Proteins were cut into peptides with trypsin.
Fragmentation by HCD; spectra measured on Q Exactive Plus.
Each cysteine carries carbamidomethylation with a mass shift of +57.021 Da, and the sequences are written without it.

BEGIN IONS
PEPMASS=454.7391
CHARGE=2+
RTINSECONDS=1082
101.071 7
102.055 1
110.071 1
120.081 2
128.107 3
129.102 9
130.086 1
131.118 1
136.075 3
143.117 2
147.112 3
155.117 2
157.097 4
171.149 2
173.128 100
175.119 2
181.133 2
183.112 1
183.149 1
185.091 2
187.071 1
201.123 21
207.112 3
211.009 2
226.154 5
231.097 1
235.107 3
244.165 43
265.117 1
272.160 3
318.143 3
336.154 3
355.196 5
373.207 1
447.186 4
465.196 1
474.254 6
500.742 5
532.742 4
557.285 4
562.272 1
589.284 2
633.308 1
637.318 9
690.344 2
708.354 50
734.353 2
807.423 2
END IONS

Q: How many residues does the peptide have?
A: Number of residues: 8.

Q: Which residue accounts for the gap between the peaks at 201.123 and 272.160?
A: With a residue mass of 71.037, alanine (A) matches the gap of 71.037.

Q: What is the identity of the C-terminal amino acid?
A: The residue is lysine (K).

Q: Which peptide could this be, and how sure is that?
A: TVAYTEPK - firm

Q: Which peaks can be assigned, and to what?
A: y1 (147.112), y2 (244.165), y3 (373.207), y4 (474.254), y5 (637.318), y6 (708.354), y7 (807.423), b2 (201.123), b3 (272.160), y1-H2O (129.102), y1-NH3 (130.086), y2-H2O (226.154), y3-H2O (355.196), y6-H2O (690.344), b2-H2O (183.112), a2 (173.128), internal AY-CO (207.112), internal TE (231.097), internal AY (235.107), internal YT (265.117), internal AYT-H2O (318.143), internal AYT (336.154), internal AYTE (465.196), imm(E) (102.055), imm(Y) (136.075)

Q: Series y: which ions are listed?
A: y1, y2, y3, y4, y5, y6 and y7.